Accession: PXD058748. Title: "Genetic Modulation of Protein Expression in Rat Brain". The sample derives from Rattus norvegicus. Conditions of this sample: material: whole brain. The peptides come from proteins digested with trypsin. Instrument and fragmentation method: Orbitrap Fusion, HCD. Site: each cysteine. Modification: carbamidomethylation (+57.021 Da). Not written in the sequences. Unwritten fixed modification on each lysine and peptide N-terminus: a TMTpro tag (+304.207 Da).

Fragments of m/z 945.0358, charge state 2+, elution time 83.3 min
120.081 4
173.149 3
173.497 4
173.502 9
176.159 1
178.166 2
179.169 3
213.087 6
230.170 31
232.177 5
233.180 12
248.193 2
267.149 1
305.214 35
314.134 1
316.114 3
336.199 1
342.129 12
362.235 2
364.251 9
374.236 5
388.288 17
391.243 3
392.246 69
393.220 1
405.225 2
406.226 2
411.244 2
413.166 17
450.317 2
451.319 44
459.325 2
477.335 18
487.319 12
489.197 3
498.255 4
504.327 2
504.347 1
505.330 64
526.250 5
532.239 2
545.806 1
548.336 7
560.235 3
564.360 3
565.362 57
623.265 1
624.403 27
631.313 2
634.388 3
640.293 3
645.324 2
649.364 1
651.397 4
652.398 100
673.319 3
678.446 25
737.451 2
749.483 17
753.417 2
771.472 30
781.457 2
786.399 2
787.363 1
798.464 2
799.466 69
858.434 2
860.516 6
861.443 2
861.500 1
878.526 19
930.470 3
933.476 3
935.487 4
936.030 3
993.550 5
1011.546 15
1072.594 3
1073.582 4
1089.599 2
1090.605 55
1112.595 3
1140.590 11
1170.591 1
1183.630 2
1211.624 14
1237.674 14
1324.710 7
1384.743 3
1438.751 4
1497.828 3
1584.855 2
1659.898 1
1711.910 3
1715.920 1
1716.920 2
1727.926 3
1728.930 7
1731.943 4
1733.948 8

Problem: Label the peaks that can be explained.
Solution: 451.319: y1 +K, 565.362: y2 +N, 678.446: y3 +I, 749.483: y4 +A, 878.526: y5 +E, 993.550: y6 +D, 1090.605: y7 +P, 545.806: y7++, 1237.674: y8 +F, 1384.743: y9 +F, 1497.828: y10 +L, 392.246: b1 +S, 505.330: b2 +L, 652.398: b3 +F, 799.466: b4 +F, 1011.546: b6 +PD, 1140.590: b7 +E, 1211.624: b8 +A, 1324.710: b9 +I, 1438.751: b10 +N, 548.336: y2-NH3, 860.516: y5-H2O, 861.500: y5-NH3, 1072.594: y7-H2O, 1073.582: y7-NH3, 487.319: b2-H2O, 634.388: b3-H2O, 781.457: b4-H2O, 364.251: a1, 477.335: a2, 624.403: a3, 771.472: a4, 1112.595: a7, 1183.630: a8, 936.030: prec-H2O++, 213.087: internal-PD, 316.114: internal-DEA, 342.129: internal-PDE, 413.166: internal-PDEA, 489.197: internal-FPDE, 526.250: internal-PDEAI, 640.293: internal-PDEAIN, 120.081: Imm-F, 305.214: cleaved tag

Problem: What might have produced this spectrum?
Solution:
1. SLFFPDEAINK | firm, 99%

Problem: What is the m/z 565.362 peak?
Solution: m/z 565.362 is labelled y2, which refers to the last 2 residues (NK), charge 1+.

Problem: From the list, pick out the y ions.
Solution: y1, y2, y3, y4, y5, y6, y7, y8, y9 and y10.

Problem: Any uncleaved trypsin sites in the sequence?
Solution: It has none.

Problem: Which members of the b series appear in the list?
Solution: b1, b2, b3, b4, b6, b7, b8, b9 and b10.